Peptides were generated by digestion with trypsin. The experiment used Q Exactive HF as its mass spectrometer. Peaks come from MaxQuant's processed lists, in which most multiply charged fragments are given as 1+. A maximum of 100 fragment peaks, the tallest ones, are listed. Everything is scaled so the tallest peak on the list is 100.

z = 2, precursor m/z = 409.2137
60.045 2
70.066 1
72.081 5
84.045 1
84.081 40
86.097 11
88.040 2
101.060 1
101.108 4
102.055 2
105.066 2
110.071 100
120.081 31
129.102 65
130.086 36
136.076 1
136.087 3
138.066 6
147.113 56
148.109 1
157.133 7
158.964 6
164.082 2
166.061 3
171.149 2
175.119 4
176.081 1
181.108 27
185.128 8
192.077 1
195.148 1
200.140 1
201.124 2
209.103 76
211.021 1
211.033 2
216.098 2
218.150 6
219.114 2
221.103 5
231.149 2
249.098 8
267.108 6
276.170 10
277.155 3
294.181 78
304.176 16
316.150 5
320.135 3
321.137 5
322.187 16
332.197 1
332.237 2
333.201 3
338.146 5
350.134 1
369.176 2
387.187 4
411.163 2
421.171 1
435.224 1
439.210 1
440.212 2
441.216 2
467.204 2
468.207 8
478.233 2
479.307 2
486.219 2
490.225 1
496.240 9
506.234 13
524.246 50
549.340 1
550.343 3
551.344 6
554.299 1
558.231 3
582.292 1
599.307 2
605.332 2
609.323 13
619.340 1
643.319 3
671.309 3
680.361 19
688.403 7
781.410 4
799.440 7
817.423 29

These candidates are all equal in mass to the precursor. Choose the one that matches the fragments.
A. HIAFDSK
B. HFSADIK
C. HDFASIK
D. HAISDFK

Answer: D, HAISDFK. Match counts for b and y ions: 5 for A, 4 for B, 4 for C and 9 for D.

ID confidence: 0.99
Peaks accounted for: H immonium = 110.071 | y2 = 294.181 | b2 = 209.103 | y1-18 = 129.102 | y1 = 147.113 | b5 = 524.246 | K-17 immonium = 84.081 | y1-17 = 130.086 | F immonium = 120.081 | p = 817.423 | a2 = 181.108 | y6 = 680.361 | b3-18 = 304.176 | b3 = 322.187 | y5 = 609.323 | b5-18 = 506.234 | L/I immonium = 86.097 | y2-18 = 276.170 | y4 = 496.240 | int. AI = 185.128 | int. AI-28 = 157.133 | int. ISD = 316.150 | int. AISD = 387.187 | K immonium = 101.108 | b6 = 671.309 | y2-17 = 277.155 | a6 = 643.319 | y4-18 = 478.233 | S immonium = 60.045 | int. IS = 201.124 | D immonium = 88.040 | int. SDF = 350.134